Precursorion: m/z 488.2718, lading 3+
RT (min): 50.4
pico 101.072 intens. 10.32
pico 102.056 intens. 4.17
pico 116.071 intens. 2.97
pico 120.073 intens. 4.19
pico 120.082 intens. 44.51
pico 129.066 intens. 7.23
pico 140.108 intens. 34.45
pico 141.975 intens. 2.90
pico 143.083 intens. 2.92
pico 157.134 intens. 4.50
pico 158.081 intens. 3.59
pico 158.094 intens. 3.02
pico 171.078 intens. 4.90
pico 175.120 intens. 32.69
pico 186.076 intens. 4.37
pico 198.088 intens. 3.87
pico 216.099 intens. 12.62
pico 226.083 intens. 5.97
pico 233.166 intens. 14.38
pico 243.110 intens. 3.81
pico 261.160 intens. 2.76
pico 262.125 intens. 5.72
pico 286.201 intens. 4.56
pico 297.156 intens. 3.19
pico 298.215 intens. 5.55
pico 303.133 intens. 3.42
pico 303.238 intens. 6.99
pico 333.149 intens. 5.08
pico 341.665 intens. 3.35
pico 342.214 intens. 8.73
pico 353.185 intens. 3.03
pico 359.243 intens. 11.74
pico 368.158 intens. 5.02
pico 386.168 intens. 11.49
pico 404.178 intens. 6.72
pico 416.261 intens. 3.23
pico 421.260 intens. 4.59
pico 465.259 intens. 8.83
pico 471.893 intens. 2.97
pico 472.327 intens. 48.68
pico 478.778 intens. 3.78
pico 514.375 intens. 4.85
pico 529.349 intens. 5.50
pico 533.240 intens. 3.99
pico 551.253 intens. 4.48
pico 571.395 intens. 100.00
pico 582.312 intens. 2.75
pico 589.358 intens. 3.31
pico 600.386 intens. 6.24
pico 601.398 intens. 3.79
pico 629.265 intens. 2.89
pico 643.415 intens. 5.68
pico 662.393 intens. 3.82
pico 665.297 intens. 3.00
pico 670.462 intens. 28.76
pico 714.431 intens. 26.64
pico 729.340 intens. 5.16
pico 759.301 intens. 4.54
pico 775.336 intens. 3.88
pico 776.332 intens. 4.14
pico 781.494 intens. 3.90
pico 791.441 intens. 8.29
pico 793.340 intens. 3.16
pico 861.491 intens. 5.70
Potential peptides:
1. TNSTFNQVVLK(+56.03)R (prob. 90%)
Mods: propionylation on K11
Chemical formula: C64H107N19O20
Precursor mass error: -0.3 ppm
Share of listed intensity explained: 60%
Bonds covered: 10 of 11
Measured neutral mass: 1461.794 Da
Assigned peaks: {"imm Q": 101.072, "imm F": 120.082, "y1-NH3": 158.094, "y1": 175.120, "b2-H2O": 198.088, "b2": 216.099, "int(NQ)": 243.110, "y4(2+)": 286.201, "int(LK(+56.03))": 298.215, "b3": 303.133, "y2-NH3": 342.214, "y2": 359.243, "b4-H2O": 386.168, "b4": 404.178, "y3": 472.327, "b5-H2O": 533.240, "b5": 551.253, "y4": 571.395, "b6": 665.297, "y5": 670.462, "b7-H2O": 775.336, "b7-NH3": 776.332, "y6-NH3": 781.494, "b7": 793.340}

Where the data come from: The sample was taken from Homo sapiens. Sample details: strain: U2OS; material: cells (histone gel bands from total extract). The proteins had been digested by trypsin. Fragmentation: HCD; instrument: Q Exactive HF.